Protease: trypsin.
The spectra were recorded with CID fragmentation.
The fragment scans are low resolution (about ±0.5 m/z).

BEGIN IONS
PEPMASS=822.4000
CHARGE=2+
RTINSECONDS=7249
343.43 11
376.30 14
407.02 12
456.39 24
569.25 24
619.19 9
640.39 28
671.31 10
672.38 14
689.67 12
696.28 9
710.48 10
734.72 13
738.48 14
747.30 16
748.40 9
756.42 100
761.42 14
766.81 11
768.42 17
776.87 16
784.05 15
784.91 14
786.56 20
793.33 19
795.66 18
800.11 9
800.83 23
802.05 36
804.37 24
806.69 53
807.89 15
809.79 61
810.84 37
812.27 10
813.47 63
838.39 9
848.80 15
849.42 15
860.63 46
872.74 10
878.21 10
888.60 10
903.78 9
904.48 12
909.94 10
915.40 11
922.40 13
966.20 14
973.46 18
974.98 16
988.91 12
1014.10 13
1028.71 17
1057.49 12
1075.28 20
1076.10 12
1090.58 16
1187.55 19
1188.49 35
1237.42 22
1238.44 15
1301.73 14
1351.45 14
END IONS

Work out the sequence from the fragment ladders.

Taking the precursor at m/z 822.4000 with its charge of 2+, we get a neutral mass of 1642.785 Da.

For the y series, read from the C-terminus and start from water plus a proton (19.018):
y ion 407.02: +388.00 = a gap (residues unknown)
y ion 784.05: +377.03 = a gap (residues unknown)
y ion 1075.28: +291.23 = a gap that fits C(+57.02) + M, or Q + Y (order open)
y ion 1188.49: +113.21 = L/I
From the final y ion to the full peptide (MH+): 455.30 = a gap that fits E + P, or L/I + L/I, after taking off the terminal +229.16 (order open)

Stepping through the b ions from the N-terminus, beginning from a proton (1.007):
b1 343.43: +342.42 = L/I with the terminal +229.16
b2 456.39: +112.96 = L/I
b3 569.25: +112.86 = L/I
b4 640.39: +71.14 = A
b6 860.63: +220.24 = a gap that fits G + Y (order open)
b8 1090.58: +229.95 = a gap that fits D + D, or E + T, or M + V (order open)
b9 1237.42: +146.84 = F
b10 1351.45: +114.03 = N
What remains between the final b ion and the whole peptide (MH+, less water)? 274.33 = a gap that fits C(+57.02) + N, or H + H (order open)

Sequence with mass gaps: (+229.16)-LLLA<220.24><229.95>FN<274.33>. L stands for leucine or isoleucine, which have the same mass.

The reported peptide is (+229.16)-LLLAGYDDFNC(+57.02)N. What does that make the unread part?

220.24 Da is GY, whose residues add up to 220.085.
229.95 Da is DD, whose residues add up to 230.054.
274.33 Da is C(+57.02)N, whose residues add up to 274.074.
Its calculated mass is 1642.786 Da, and the precursor gives 1642.785.

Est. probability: 99%
Annotation:
813.47 prec-H2O++
860.63 b6
1188.49 y10
640.39 b4
456.39 b2
569.25 b3
1237.42 b9
1075.28 y9
1090.58 b8
1238.44 b9 M+1
784.05 y6
1351.45 b10
407.02 y3
1076.10 y9 M+1
343.43 b1